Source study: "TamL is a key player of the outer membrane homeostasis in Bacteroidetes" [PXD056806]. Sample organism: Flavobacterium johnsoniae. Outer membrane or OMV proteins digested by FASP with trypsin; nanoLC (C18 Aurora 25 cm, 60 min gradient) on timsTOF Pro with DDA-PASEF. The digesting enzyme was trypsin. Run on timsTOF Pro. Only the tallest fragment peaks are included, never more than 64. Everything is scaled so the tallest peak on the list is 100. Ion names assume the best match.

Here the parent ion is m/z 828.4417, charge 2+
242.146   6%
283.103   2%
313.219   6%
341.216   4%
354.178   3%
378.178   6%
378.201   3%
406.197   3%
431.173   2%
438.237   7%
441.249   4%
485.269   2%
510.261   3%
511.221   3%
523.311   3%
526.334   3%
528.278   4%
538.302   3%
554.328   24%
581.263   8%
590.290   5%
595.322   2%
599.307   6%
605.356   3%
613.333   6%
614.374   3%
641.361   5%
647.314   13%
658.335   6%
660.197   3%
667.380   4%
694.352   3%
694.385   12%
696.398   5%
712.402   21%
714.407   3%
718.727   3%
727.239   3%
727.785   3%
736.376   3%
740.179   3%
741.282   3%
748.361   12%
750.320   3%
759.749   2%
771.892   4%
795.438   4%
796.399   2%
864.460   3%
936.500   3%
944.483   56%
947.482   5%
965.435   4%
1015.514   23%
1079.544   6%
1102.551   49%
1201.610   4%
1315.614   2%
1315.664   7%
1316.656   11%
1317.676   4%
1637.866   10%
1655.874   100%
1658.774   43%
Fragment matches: 242.146 = b3, 341.216 = b4, 406.197 = y4, 438.237 = b5-NH3, 526.334 = a6, 554.328 = b6, 590.290 = y6, 641.361 = b7, 647.314 = y7, 658.335 = y14(2+), 694.385 = b8-H2O, 712.402 = b8, 736.376 = y16(2+), 748.361 = y8, 771.892 = y17(2+), 944.483 = y10, 1015.514 = y11, 1102.551 = y12, 1201.610 = y13, 1315.664 = y14, 1655.874 = prec
What it could be:
1. IAGVNVSAPVTGPSGSSR (prob. 99%)
Modifications: none | Calculated mass: 1654.8638 Da | Precursor error: +3.0 ppm | Explained intensity: 64% | Bond coverage: 12 of 17 | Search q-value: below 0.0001 | Order taken from the database: P9-V10, P13-S14, G15-R18